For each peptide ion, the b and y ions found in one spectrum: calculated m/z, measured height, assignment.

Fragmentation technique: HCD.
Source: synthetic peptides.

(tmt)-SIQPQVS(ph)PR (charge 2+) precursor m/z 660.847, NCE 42
175.12 31 y1
272.17 78 y2
317.20 38 b1
430.29 41 b2
558.34 100 b3
655.40 3 b4
783.46 24 b5
882.52 3 b6

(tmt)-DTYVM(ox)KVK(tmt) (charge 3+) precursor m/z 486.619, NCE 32
302.22 12 y3 2+
345.20 5 b1
375.74 15 y4 2+
376.28 78 y1
425.28 2 y5 2+
446.24 13 b2
475.34 100 y2
492.26 1 b6 2+
541.79 8 b7 2+
557.33 2 y7 2+
603.44 37 y3
609.31 58 b3
708.38 54 b4
750.47 6 y4
855.41 16 b5

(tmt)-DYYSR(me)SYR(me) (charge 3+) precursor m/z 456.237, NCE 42
189.13 71 y1
305.18 3 y4 2+
345.20 100 b1
348.69 6 y5 2+
352.20 17 y2
430.22 5 y6 2+
439.23 44 y3
464.74 3 b5 2+
508.26 62 b2
511.76 28 y7 2+
589.79 1 b7 2+
671.32 14 b3
758.36 4 b4

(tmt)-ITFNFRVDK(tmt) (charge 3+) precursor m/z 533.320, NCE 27
295.69 3 y3 2+
343.25 35 b1
373.74 8 y4 2+
376.28 76 y1
444.30 37 b2
447.27 11 y5 2+
491.30 84 y2
504.30 7 y6 2+
504.80 55 b6 2+
554.33 7 b7 2+
577.83 13 y7 2+
590.37 100 y3
591.37 57 b3
611.84 92 b8 2+
628.35 76 y8 2+
705.41 72 b4
852.48 20 b5
1255.70 3 y8

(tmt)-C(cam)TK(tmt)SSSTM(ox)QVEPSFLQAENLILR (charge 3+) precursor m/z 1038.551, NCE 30
175.12 8 y1
288.20 4 y2
401.29 2 y3
424.76 2 b3 2+
511.79 4 b5 2+
555.30 4 b6 2+
605.83 6 b7 2+
628.41 10 y5
679.35 12 b8 2+
700.90 20 y12 2+
743.38 33 b9 2+
757.46 6 y6
792.91 53 b10 2+
828.49 16 y7
857.43 100 b11 2+
949.47 8 b13 2+
956.55 20 y8
1022.57 4 b5
1023.01 4 b14 2+
1069.64 16 y9
1079.55 8 b15 2+
1143.58 4 b16 2+
1210.65 6 b7
1216.70 8 y10
1243.62 4 b18 2+
1303.74 8 y11
1357.69 4 b8
1400.79 75 y12
1470.27 4 b22 2+
1529.83 20 y13
1628.90 6 y14
1713.86 4 b11

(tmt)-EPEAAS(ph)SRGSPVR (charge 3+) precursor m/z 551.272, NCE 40
175.12 100 y1
186.12 4 y3 2+
336.20 4 y6 2+
359.21 80 b1
371.24 13 y3
379.72 34 y7 2+
456.27 8 b2
458.27 6 y4
515.29 42 y5
585.31 61 b3
656.35 26 b4
727.38 7 b5

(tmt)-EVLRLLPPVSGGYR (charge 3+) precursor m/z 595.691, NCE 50
175.12 67 y1
338.18 3 y2
359.21 83 b1
364.24 68 b4 2+
368.19 3 y7 2+
395.20 3 y3
416.72 3 y8 2+
420.78 19 b5 2+
452.23 13 y4
458.28 100 b2
477.32 37 b6 2+
525.85 9 b7 2+
539.26 32 y5
571.37 51 b3
574.37 9 b8 2+
623.91 2 b9 2+
638.33 17 y6
667.42 7 b10 2+
695.93 1 b11 2+
727.47 8 b4
735.38 41 y7
832.43 41 y8
840.55 4 b5
945.52 7 y9
953.63 2 b6
1058.60 6 y10
1426.85 2 y13

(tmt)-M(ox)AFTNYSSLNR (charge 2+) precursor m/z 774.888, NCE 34
175.12 100 y1
289.16 6 y2
377.21 21 b1
448.24 15 b2
489.28 30 y4
576.31 9 y5
595.31 11 b3
696.36 8 b4
739.37 13 y6
810.40 18 b5
853.42 32 y7
954.46 32 y8
1101.53 35 y9
1147.53 8 b8
1172.57 65 y10
1374.66 20 b10

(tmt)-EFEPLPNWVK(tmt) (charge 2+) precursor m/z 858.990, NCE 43
359.21 100 b1
376.28 74 y1
475.34 33 y2
506.28 46 b2
635.32 79 b3
661.42 23 y3
732.38 40 b4
775.47 9 y4
845.46 37 b5
872.52 49 y5
1056.56 10 b7
1082.66 8 y7

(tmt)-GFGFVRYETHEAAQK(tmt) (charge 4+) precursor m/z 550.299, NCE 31
252.67 7 y2 2+
288.19 5 y3 2+
323.71 1 y4 2+
376.28 67 y1
388.23 2 y5 2+
447.26 3 b6 2+
456.76 4 y6 2+
475.25 43 b10 3+
491.28 4 b3
504.33 60 y2
507.28 7 y7 2+
518.26 100 b11 3+
541.94 91 b12 3+
565.62 28 b13 3+
575.37 73 y3
593.32 22 b8 2+
608.31 9 b14 3+
638.35 7 b4
643.84 60 b9 2+
646.41 57 y4
653.34 6 y9 2+
712.37 61 b10 2+
737.42 4 b5
775.45 14 y5
776.89 18 b11 2+
812.41 11 b12 2+
847.93 11 b13 2+

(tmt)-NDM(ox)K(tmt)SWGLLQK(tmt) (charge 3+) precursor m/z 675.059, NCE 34
344.21 40 b1
376.28 80 y1
459.24 100 b2
504.33 80 y2
525.79 20 b5 2+
617.42 80 y3
618.83 20 b6 2+
647.34 20 b7 2+
703.88 40 b8 2+
709.45 40 y8 2+
730.50 20 y4
782.97 20 y9 2+
787.52 60 y5
824.45 20 b10 2+
973.60 20 y6

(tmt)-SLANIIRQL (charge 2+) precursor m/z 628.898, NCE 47
132.10 4 y1
260.16 5 y2
317.20 41 b1
416.26 11 y3
430.29 34 b2
499.32 4 b7 2+
501.32 45 b3
529.35 6 y4
615.37 100 b4
642.43 2 y5
728.45 21 b5
756.47 2 y6
827.51 5 y7
841.53 5 b6
940.59 3 y8

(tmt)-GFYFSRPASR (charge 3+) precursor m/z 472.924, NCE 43
175.12 51 y1
215.62 8 y4 2+
262.15 10 y2
287.19 37 b1
293.67 2 y5 2+
333.19 15 y3
337.19 3 y6 2+
410.72 3 y7 2+
430.24 97 y4
434.26 100 b2
492.26 6 y8 2+
494.27 5 b6 2+
542.79 2 b7 2+
565.79 3 y9 2+
578.31 2 b8 2+
597.32 58 b3
621.83 5 b9 2+
744.39 10 b4
831.42 4 b5

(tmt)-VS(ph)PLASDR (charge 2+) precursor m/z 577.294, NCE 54
175.12 100 y1
290.15 11 y2
329.24 27 b1
377.18 7 y3
413.18 3 y7 2+
448.22 8 y4
496.24 1 b2
561.30 3 y5
658.35 8 y6